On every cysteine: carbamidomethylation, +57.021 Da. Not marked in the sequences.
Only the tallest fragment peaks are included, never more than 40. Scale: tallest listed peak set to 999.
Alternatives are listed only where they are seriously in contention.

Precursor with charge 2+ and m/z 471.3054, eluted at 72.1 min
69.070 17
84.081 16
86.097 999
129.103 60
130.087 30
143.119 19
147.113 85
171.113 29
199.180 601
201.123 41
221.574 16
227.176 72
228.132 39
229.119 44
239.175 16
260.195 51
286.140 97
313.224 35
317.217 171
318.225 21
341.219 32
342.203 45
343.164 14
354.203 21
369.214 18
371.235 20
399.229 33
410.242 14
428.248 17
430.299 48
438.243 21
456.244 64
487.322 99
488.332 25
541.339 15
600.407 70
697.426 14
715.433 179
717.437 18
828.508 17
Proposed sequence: LIDLGLGLK - 0.99
Calculated monoisotopic mass: 940.5957 Da; Explained intensity: 88%; Taxon: Streptococcus pneumoniae; Neutral mass: 940.596 Da; Residues whose order the peaks leave open: none
Fragment annotation:
immonium K-NH3	84.081
immonium L/I	86.097
y1-H2O	129.103
y1-NH3	130.087
int. LG-CO	143.119
y1	147.113
int. LG	171.113
a2	199.180
int. ID-CO	201.123
b2	227.176
int. GLG	228.132
int. ID	229.119
y2	260.195
int. DLG	286.140
y3	317.217
int. LGLG	341.219
b3	342.203
y4	430.299
y5	487.322
y6	600.407
y7-H2O	697.426
y7	715.433
y8	828.508

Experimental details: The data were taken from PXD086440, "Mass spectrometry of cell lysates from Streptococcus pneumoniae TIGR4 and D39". Species listed for the study: Streptococcus pneumoniae TIGR4 and Streptococcus pneumoniae D39. Proteins were proteolysed with trypsin. Spectra were acquired on Q Exactive HF.